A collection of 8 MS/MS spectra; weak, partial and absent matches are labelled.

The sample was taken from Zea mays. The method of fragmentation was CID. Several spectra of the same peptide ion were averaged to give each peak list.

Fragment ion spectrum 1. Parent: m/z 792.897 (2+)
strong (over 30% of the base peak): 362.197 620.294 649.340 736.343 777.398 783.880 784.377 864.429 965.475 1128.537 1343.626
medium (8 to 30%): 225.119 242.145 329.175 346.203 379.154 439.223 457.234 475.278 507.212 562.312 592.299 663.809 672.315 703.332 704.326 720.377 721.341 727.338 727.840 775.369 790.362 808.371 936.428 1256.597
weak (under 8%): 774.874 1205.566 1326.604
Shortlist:
1. IQSQYTSGASSISQK (almost certain)
Monoisotopic mass: 1583.7791 Da | Residues whose order the peaks leave open: S13-K15
Peak assignments:
965.475: y10
864.429: y9
777.398: y8
1343.626: y13
784.377: precursor-NH3 2+
1128.537: y11
620.294: b5
783.880: precursor-H2O 2+
649.340: y6
362.197: y3
736.343: y14 2+
242.145: b2
457.234: b4
672.315: y13 2+
439.223: b4-H2O
562.312: y5
721.341: b6
329.175: b3
727.840: y14-H2O 2+ isotope
727.338: y14-H2O 2+
720.377: y7
592.299: a5
703.332: b6-H2O
1256.597: y12
663.809: y13-NH3 2+
507.212: QSQY internal
936.428: b9
790.362: b7-H2O
808.371: b7
225.119: b2-NH3
379.154: SQY internal
704.326: b6-H2O isotope
475.278: y4
1326.604: y13-NH3
1205.566: b12-H2O

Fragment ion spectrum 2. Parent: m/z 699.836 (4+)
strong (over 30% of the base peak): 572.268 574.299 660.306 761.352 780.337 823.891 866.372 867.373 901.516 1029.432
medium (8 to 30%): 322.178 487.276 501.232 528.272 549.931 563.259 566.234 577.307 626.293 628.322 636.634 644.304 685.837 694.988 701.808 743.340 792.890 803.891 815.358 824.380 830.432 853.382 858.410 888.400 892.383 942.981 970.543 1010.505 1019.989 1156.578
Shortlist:
1. HVSHLFGLYPGHTMSLEETPDLC[Carbamidomethyl]R (about even)
Peak assignments:
660.306: y5
761.352: y6
823.891: b15-H2O 2+
574.299: b5
563.259: y4
824.380: b15-H2O 2+ isotope
501.232: y8-H2O 2+
743.340: y6-H2O

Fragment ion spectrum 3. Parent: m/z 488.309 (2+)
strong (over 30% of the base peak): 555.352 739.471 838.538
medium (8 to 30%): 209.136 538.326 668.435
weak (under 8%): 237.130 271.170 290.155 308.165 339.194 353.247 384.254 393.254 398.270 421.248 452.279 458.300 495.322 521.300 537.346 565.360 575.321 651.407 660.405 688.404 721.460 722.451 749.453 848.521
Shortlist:
1. HVALPGLIR (almost certain)
Monoisotopic mass: 974.6025 Da | Residues whose order the peaks leave open: I8-R9
Peak assignments:
739.471: y7
838.538: y8
555.352: y5
538.326: y5-NH3
668.435: y6
209.136: a2
237.130: b2
290.155: b3-H2O
308.165: b3
421.248: b4
651.407: y6-NH3
575.321: b6
688.404: b7
458.300: y4
393.254: a4
722.451: y7-NH3
660.405: a7
271.170: y2-NH3
384.254: y3-NH3
339.194: ALPG internal

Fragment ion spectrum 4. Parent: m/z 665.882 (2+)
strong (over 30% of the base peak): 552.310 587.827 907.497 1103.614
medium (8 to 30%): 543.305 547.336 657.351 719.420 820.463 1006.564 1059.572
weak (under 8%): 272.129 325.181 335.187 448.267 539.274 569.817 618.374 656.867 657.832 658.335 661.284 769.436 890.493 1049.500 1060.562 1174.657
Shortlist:
1. GVAPVSTTAVLSTK (almost certain)
Monoisotopic mass: 1329.7504 Da | Residues whose order the peaks leave open: G1-V2, S12-K14
Peak assignments:
552.310: y11 2+
907.497: y9
1103.614: y11
587.827: y12 2+
1006.564: y10
820.463: y8
719.420: y7
657.351: precursor-NH3 2+
543.305: y11-H2O 2+
547.336: y5
656.867: precursor-H2O 2+
448.267: y4
618.374: y6
335.187: y3
1174.657: y12
325.181: b4

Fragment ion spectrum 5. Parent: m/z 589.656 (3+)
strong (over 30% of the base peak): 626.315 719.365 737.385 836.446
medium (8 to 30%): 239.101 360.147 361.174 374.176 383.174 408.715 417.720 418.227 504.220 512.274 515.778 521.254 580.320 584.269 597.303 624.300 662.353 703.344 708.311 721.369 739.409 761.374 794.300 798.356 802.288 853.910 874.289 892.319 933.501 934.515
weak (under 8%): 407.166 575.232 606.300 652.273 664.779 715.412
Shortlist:
1. ISQHLSAPPPINLDHK (highly likely)
Monoisotopic mass: 1765.9475 Da | Residues whose order the peaks leave open: I1-A7, P10-I11, L13-K16
Peak assignments:
737.385: b7
836.446: y7
719.365: b7-H2O
626.315: y5
934.515: y8 isotope
933.501: y8
512.274: y4
417.720: b8 2+
515.778: y9 2+
408.715: b8-H2O 2+

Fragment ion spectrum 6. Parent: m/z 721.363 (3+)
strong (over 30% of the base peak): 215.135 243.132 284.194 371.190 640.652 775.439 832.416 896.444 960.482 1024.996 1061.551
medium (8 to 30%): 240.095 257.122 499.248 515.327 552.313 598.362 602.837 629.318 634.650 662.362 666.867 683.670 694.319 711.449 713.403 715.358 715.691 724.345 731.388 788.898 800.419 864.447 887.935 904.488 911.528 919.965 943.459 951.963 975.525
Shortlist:
1. IEQQSDEQTKAEIM[Oxidation]QVLR (almost certain)
Monoisotopic mass: 2161.0685 Da | Residues whose order the peaks leave open: Q15-R18
Peak assignments:
960.482: y16 2+
832.416: y14 2+
243.132: b2
640.652: y16 3+
896.444: y15 2+
215.135: a2
775.439: y6
371.190: b3
1024.996: y17 2+
951.963: y16-NH3 2+
715.691: precursor-NH3 3+
975.525: y8
788.898: y13 2+
515.327: y4
904.488: y7
662.362: y5
731.388: y12 2+
715.358: precursor-H2O 3+
499.248: b4
598.362: y5-CH4SO
552.313: y9 2+
602.837: y10 2+
887.935: y15-NH3 2+
257.122: QQ internal
666.867: y11 2+
800.419: y14-CH4SO 2+
864.447: y15-CH4SO 2+
694.319: b12 2+
683.670: y17 3+
911.528: y8-CH4SO
711.449: y6-CH4SO

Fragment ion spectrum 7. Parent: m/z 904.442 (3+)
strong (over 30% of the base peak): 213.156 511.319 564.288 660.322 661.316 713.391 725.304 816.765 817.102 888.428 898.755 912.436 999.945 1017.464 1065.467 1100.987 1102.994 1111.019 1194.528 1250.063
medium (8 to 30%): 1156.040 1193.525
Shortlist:
1. IVLNAAMADHLLGC[Carbamidomethyl]SGAEDIDAALDR (highly likely)
Monoisotopic mass: 2710.3055 Da | Residues whose order the peaks leave open: I1-V2, N4-A5, A8-L12, G13-A17, D19-I20, D21-R26
Peak assignments:
660.322: y6
1250.063: y24 2+
725.304: y14 2+
1100.987: y21 2+
898.755: precursor-NH3 3+
888.428: y8
511.319: b5
1017.464: y9
1065.467: y20 2+
661.316: y6 isotope
999.945: y19 2+
213.156: b2
713.391: b7
912.436: b18 2+
1193.525: y23 2+

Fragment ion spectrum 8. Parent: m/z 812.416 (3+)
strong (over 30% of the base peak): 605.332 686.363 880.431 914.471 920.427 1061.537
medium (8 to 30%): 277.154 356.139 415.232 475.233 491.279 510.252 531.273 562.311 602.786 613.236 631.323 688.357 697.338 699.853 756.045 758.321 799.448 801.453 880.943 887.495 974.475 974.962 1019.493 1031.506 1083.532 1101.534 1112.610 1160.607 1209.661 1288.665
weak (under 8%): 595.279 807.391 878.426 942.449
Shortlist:
1. IYITADENVQGAVFDLPEEIAK (more likely than not)
2. IYLTADENVQGAVFDLPEEIAK (less likely)
The sequence fits with Ile and with Leu.
Peak assignments under the best match:
686.363: y6
1061.537: y9
914.471: y8
920.427: b8
1160.607: y10
799.448: y7
1019.493: b9
277.154: b2
562.311: b5
356.139: PEE internal
1288.665: y12
699.853: y13-H2O 2+
491.279: b4
531.273: y9 2+